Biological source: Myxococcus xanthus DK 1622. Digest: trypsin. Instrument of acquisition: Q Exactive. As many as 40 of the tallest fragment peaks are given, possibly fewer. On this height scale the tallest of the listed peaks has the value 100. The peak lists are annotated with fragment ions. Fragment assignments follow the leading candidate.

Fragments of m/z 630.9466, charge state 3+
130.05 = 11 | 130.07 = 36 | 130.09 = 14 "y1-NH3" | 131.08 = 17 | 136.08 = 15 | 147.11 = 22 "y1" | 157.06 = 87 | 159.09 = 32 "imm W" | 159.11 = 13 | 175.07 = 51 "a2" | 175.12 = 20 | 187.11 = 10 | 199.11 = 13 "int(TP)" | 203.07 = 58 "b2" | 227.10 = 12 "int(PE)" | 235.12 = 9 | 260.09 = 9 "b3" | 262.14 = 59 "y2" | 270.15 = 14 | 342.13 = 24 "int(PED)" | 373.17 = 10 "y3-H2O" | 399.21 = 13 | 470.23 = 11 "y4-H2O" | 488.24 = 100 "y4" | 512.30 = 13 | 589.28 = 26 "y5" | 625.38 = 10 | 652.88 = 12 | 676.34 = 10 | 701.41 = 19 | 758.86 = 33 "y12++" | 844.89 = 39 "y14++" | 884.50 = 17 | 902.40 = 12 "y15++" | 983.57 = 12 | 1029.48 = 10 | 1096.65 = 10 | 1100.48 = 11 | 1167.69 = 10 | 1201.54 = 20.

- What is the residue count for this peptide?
  It has 16 residues.

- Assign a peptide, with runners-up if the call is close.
  SDGDGNLRDWWTPEDK
Probability correct: 0.99

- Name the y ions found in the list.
  y1, y2, y4, y5, y12, y14 and y15.